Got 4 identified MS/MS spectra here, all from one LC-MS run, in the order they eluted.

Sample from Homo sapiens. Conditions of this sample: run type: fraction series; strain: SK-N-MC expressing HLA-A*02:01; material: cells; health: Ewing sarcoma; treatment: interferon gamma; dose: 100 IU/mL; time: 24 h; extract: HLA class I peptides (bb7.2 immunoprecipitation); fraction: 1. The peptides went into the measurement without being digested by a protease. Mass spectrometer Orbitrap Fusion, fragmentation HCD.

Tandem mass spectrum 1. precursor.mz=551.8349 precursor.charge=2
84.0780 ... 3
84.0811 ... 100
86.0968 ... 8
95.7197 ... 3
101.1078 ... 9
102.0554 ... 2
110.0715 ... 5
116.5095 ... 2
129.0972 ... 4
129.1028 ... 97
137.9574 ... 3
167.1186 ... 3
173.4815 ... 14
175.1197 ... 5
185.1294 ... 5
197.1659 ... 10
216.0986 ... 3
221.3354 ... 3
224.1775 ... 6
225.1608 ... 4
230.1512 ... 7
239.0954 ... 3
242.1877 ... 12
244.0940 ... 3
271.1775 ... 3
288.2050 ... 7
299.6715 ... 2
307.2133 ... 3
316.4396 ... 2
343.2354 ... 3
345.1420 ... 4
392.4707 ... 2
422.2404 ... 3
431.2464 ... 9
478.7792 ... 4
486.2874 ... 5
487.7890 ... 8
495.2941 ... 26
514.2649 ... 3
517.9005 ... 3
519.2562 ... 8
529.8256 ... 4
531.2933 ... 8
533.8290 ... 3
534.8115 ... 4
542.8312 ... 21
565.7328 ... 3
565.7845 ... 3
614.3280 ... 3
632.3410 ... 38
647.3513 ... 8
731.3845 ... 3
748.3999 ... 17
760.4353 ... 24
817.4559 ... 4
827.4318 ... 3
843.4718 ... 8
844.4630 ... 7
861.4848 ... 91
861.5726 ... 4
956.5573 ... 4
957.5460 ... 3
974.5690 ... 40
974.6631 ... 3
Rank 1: KLTKTNERL [0.99]
Calculated mass: 1101.6506 Da
Precursor neutral mass: 1101.655 Da
Order not fixed by the main ion series: N6-E7
Matched peaks:
84.0780 ... 3 "?"
84.0811 ... 100 "Imm-K-NH3"
86.0968 ... 8 "Imm-L/I"
95.7197 ... 3 "?"
101.1078 ... 9 "a1"
102.0554 ... 2 "Imm-E"
110.0715 ... 5 "?"
116.5095 ... 2 "?"
129.0972 ... 4 "?"
129.1028 ... 97 "?"
137.9574 ... 3 "?"
167.1186 ... 3 "?"
173.4815 ... 14 "?"
175.1197 ... 5 "?"
185.1294 ... 5 "?"
197.1659 ... 10 "?"
216.0986 ... 3 "internal-TN"
221.3354 ... 3 "?"
224.1775 ... 6 "b2-H2O"
225.1608 ... 4 "b2-NH3"
230.1512 ... 7 "internal-TK"
239.0954 ... 3 "?"
242.1877 ... 12 "b2"
244.0940 ... 3 "internal-NE"
271.1775 ... 3 "y2-NH3"
288.2050 ... 7 "y2"
299.6715 ... 2 "?"
307.2133 ... 3 "?"
316.4396 ... 2 "?"
343.2354 ... 3 "b3"
345.1420 ... 4 "internal-TNE"
392.4707 ... 2 "?"
422.2404 ... 3 "y7-H2O^2"
431.2464 ... 9 "y7^2"
478.7792 ... 4 "y8-H2O^2"
486.2874 ... 5 "b8^2"
487.7890 ... 8 "y8^2"
495.2941 ... 26 "?"
514.2649 ... 3 "y4-NH3"
517.9005 ... 3 "?"
519.2562 ... 8 "?"
529.8256 ... 4 "?"
531.2933 ... 8 "y4"
533.8290 ... 3 "?"
534.8115 ... 4 "?"
542.8312 ... 21 "prec-H2O^2"
565.7328 ... 3 "?"
565.7845 ... 3 "?"
614.3280 ... 3 "y5-H2O"
632.3410 ... 38 "y5"
647.3513 ... 8 "?"
731.3845 ... 3 "?"
748.3999 ... 17 "?"
760.4353 ... 24 "y6"
817.4559 ... 4 "?"
827.4318 ... 3 "?"
843.4718 ... 8 "y7-H2O"
844.4630 ... 7 "y7-NH3"
861.4848 ... 91 "y7"
861.5726 ... 4 "?"
956.5573 ... 4 "y8-H2O"
957.5460 ... 3 "y8-NH3"
974.5690 ... 40 "y8"
974.6631 ... 3 "?"

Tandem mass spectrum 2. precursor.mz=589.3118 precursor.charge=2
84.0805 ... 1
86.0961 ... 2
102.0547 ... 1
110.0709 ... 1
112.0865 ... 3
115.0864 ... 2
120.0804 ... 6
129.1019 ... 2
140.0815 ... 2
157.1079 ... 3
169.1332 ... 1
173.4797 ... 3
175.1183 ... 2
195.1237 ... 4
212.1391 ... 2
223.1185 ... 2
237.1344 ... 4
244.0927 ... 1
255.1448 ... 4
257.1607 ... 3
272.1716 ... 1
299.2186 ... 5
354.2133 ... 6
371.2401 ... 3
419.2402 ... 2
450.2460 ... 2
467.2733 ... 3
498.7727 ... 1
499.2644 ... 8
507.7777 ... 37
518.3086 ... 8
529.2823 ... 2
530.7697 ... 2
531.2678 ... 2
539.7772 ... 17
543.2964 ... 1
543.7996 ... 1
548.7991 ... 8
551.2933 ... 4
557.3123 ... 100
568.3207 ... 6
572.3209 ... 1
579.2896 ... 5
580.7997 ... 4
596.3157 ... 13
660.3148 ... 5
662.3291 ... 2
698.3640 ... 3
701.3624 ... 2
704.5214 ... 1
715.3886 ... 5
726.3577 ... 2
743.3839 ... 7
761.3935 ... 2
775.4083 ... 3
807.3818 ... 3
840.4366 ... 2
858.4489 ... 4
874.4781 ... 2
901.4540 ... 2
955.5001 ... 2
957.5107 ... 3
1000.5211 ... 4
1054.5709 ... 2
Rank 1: RM(ox)INEFPRV [0.99]
Calculated mass: 1176.6074 Da
Precursor neutral mass: 1176.609 Da
Order not fixed by the main ion series: R1-M2, P7-R8
Matched peaks:
84.0805 ... 1 "?"
86.0961 ... 2 "Imm-L/I"
102.0547 ... 1 "Imm-E"
110.0709 ... 1 "?"
112.0865 ... 3 "Imm-R-NH3"
115.0864 ... 2 "?"
120.0804 ... 6 "Imm-F"
129.1019 ... 2 "?"
140.0815 ... 2 "?"
157.1079 ... 3 "?"
169.1332 ... 1 "?"
173.4797 ... 3 "?"
175.1183 ... 2 "?"
195.1237 ... 4 "?"
212.1391 ... 2 "?"
223.1185 ... 2 "?"
237.1344 ... 4 "?"
244.0927 ... 1 "?"
255.1448 ... 4 "?"
257.1607 ... 3 "y2-NH3"
272.1716 ... 1 "?"
299.2186 ... 5 "?"
354.2133 ... 6 "y3-NH3"
371.2401 ... 3 "y3"
419.2402 ... 2 "?"
450.2460 ... 2 "?"
467.2733 ... 3 "b4-CH4SO"
498.7727 ... 1 "?"
499.2644 ... 8 "?"
507.7777 ... 37 "?"
518.3086 ... 8 "y4"
529.2823 ... 2 "?"
530.7697 ... 2 "b8^2"
531.2678 ... 2 "b4"
539.7772 ... 17 "?"
543.2964 ... 1 "?"
543.7996 ... 1 "?"
548.7991 ... 8 "?"
551.2933 ... 4 "?"
557.3123 ... 100 "prec-CH4SO^2"
568.3207 ... 6 "?"
572.3209 ... 1 "?"
579.2896 ... 5 "?"
580.7997 ... 4 "prec-NH3^2"
596.3157 ... 13 "b5-CH4SO"
660.3148 ... 5 "b5"
662.3291 ... 2 "?"
698.3640 ... 3 "?"
701.3624 ... 2 "?"
704.5214 ... 1 "?"
715.3886 ... 5 "?"
726.3577 ... 2 "?"
743.3839 ... 7 "y6-H2O"
761.3935 ... 2 "y6"
775.4083 ... 3 "?"
807.3818 ... 3 "b6"
840.4366 ... 2 "b7-CH4SO"
858.4489 ... 4 "?"
874.4781 ... 2 "y7"
901.4540 ... 2 "?"
955.5001 ... 2 "?"
957.5107 ... 3 "y8-CH4SO"
1000.5211 ... 4 "?"
1054.5709 ... 2 "?"

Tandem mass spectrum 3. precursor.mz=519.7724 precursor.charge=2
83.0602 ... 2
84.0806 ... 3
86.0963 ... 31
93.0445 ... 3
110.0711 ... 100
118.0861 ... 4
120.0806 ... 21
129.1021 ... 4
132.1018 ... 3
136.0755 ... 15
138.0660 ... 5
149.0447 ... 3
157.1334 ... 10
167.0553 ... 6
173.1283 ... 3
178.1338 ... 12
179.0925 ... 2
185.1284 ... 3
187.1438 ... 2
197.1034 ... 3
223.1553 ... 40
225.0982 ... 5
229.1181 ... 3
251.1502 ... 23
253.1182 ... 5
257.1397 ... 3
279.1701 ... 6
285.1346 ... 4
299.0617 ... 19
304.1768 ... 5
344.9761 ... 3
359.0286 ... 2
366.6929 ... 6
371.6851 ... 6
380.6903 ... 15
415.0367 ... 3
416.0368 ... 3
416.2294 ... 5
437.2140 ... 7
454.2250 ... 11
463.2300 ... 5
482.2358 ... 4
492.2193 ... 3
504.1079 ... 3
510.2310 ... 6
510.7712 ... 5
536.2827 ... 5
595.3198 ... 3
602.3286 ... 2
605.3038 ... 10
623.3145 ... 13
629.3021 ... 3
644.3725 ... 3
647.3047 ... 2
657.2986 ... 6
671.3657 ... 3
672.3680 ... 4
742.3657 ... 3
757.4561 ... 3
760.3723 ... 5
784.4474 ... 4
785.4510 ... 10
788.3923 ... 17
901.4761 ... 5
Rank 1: HIADVSHFI [0.99]
Calculated mass: 1037.5294 Da
Precursor neutral mass: 1037.530 Da
Order not fixed by the main ion series: A3-D4
Matched peaks:
83.0602 ... 2 "?"
84.0806 ... 3 "?"
86.0963 ... 31 "Imm-L/I"
93.0445 ... 3 "?"
110.0711 ... 100 "Imm-H"
118.0861 ... 4 "?"
120.0806 ... 21 "Imm-F"
129.1021 ... 4 "?"
132.1018 ... 3 "y1"
136.0755 ... 15 "?"
138.0660 ... 5 "?"
149.0447 ... 3 "?"
157.1334 ... 10 "internal-IA-CO"
167.0553 ... 6 "?"
173.1283 ... 3 "?"
178.1338 ... 12 "?"
179.0925 ... 2 "?"
185.1284 ... 3 "internal-IA"
187.1438 ... 2 "?"
197.1034 ... 3 "internal-SH-CO"
223.1553 ... 40 "a2"
225.0982 ... 5 "internal-SH"
229.1181 ... 3 "?"
251.1502 ... 23 "b2"
253.1182 ... 5 "?"
257.1397 ... 3 "internal-HF-CO"
279.1701 ... 6 "y2"
285.1346 ... 4 "internal-HF"
299.0617 ... 19 "?"
304.1768 ... 5 "b3-H2O"
344.9761 ... 3 "?"
359.0286 ... 2 "?"
366.6929 ... 6 "?"
371.6851 ... 6 "b7-H2O^2"
380.6903 ... 15 "b7^2"
415.0367 ... 3 "?"
416.0368 ... 3 "?"
416.2294 ... 5 "y3"
437.2140 ... 7 "b4"
454.2250 ... 11 "b8^2"
463.2300 ... 5 "?"
482.2358 ... 4 "?"
492.2193 ... 3 "?"
504.1079 ... 3 "?"
510.2310 ... 6 "?"
510.7712 ... 5 "prec-H2O^2"
536.2827 ... 5 "b5"
595.3198 ... 3 "a6"
602.3286 ... 2 "y5"
605.3038 ... 10 "b6-H2O"
623.3145 ... 13 "b6"
629.3021 ... 3 "?"
644.3725 ... 3 "?"
647.3047 ... 2 "?"
657.2986 ... 6 "?"
671.3657 ... 3 "?"
672.3680 ... 4 "?"
742.3657 ... 3 "b7-H2O"
757.4561 ... 3 "?"
760.3723 ... 5 "b7"
784.4474 ... 4 "?"
785.4510 ... 10 "?"
788.3923 ... 17 "y7"
901.4761 ... 5 "y8"

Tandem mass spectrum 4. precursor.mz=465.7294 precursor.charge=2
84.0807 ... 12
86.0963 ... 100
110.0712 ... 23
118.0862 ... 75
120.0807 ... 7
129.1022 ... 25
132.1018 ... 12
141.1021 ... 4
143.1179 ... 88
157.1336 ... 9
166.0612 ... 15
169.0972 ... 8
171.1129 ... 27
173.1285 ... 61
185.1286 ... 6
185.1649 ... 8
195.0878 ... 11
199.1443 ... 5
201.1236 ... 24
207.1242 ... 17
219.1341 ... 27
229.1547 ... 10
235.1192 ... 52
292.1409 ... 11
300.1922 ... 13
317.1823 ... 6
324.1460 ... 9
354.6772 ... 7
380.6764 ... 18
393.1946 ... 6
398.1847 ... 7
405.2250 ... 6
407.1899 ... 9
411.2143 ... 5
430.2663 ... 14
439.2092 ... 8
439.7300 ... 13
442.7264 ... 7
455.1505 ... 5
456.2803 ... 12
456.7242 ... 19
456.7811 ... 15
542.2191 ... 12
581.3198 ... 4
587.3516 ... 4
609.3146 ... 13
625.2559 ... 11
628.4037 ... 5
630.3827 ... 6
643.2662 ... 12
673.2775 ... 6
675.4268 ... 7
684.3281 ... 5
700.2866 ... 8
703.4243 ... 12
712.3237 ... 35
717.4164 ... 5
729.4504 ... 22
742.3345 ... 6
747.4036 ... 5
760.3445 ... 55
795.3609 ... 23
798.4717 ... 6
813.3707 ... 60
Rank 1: GLPHGFCTV [0.99]
Calculated mass: 929.4429 Da
Precursor neutral mass: 929.444 Da
Order not fixed by the main ion series: G1-L2, P3-H4, G5-F6
Matched peaks:
84.0807 ... 12 "?"
86.0963 ... 100 "Imm-L/I"
110.0712 ... 23 "Imm-H"
118.0862 ... 75 "y1"
120.0807 ... 7 "Imm-F"
129.1022 ... 25 "?"
132.1018 ... 12 "?"
141.1021 ... 4 "?"
143.1179 ... 88 "a2"
157.1336 ... 9 "?"
166.0612 ... 15 "?"
169.0972 ... 8 "?"
171.1129 ... 27 "b2"
173.1285 ... 61 "?"
185.1286 ... 6 "?"
185.1649 ... 8 "?"
195.0878 ... 11 "internal-HG"
199.1443 ... 5 "?"
201.1236 ... 24 "y2-H2O"
207.1242 ... 17 "internal-PH-CO"
219.1341 ... 27 "y2"
229.1547 ... 10 "?"
235.1192 ... 52 "internal-PH"
292.1409 ... 11 "internal-PHG"
300.1922 ... 13 "?"
317.1823 ... 6 "?"
324.1460 ... 9 "?"
354.6772 ... 7 "?"
380.6764 ... 18 "y7^2"
393.1946 ... 6 "?"
398.1847 ... 7 "b8-H2O^2"
405.2250 ... 6 "b4"
407.1899 ... 9 "b8^2"
411.2143 ... 5 "?"
430.2663 ... 14 "?"
439.2092 ... 8 "internal-PHGF"
439.7300 ... 13 "?"
442.7264 ... 7 "?"
455.1505 ... 5 "?"
456.2803 ... 12 "?"
456.7242 ... 19 "prec-H2O^2"
456.7811 ... 15 "?"
542.2191 ... 12 "internal-PHGFC"
581.3198 ... 4 "a6"
587.3516 ... 4 "?"
609.3146 ... 13 "b6"
625.2559 ... 11 "?"
628.4037 ... 5 "?"
630.3827 ... 6 "?"
643.2662 ... 12 "internal-PHGFCT"
673.2775 ... 6 "?"
675.4268 ... 7 "?"
684.3281 ... 5 "a7"
700.2866 ... 8 "?"
703.4243 ... 12 "?"
712.3237 ... 35 "b7"
717.4164 ... 5 "?"
729.4504 ... 22 "?"
742.3345 ... 6 "y7-H2O"
747.4036 ... 5 "?"
760.3445 ... 55 "y7"
795.3609 ... 23 "b8-H2O"
798.4717 ... 6 "?"
813.3707 ... 60 "b8"
Likely co-fragmented peptide: SLTSKIPAL (2+, m/z 465.29): y1 132.1018, y3 300.1922, y6 628.4037, b6 630.3827, y7 729.4504, b8 798.4717